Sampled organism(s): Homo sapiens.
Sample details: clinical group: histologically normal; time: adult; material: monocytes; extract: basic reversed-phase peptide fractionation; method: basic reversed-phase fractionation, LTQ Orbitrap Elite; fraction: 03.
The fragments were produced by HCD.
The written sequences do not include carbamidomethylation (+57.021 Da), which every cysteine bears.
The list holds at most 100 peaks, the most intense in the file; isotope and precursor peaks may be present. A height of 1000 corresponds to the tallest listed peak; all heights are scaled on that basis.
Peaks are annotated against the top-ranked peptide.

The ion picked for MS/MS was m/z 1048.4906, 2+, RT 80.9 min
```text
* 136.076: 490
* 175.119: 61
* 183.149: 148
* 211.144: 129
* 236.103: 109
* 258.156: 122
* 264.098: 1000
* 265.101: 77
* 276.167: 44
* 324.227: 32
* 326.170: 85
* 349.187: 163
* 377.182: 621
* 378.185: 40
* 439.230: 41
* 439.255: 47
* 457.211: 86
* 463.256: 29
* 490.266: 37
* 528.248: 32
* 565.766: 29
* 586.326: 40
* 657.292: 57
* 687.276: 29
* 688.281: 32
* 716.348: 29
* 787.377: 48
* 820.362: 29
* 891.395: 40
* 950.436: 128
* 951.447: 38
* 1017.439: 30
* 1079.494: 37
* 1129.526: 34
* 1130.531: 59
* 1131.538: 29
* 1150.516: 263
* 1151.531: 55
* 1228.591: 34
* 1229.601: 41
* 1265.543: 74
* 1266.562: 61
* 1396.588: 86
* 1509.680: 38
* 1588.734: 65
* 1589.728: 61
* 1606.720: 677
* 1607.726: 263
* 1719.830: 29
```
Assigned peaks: {"175.119": "y1 +R", "276.167": "y2 +T", "439.230": "y3 +Y", "787.377": "y6 +ANY", "950.436": "y7 +Y", "1150.516": "y9 +AE", "1265.543": "y10 +D", "1396.588": "y11 +M", "1509.680": "y12 +L", "1606.720": "y13 +P", "264.098": "b2 +[+43.0058]-GY", "377.182": "b3 +L", "490.266": "b4 +I", "258.156": "y2-H2O", "236.103": "a2", "349.187": "a3", "183.149": "int IP-CO", "211.144": "int IP", "324.227": "int LIP", "457.211": "int PLMD", "528.248": "int PLMDA", "657.292": "int PLMDAE", "136.076": "Y immonium", "265.101": "b2 isotope", "378.185": "b3 isotope", "951.447": "y7 isotope", "1607.726": "y13 isotope"}
What it could be:
1. [+43.0058]-GYLIPLMDAEYANYYTR - 0.99
Modifications: carbamylation on the N-terminus | Molecular formula: C96H138N22O29S | Precursor error: -2.6 ppm | Explained intensity: 84% | Organism: Homo sapiens | Measured neutral mass: 2094.967 Da | Order not fixed by the main ion series: G1-Y2, A9-E10, A12-Y14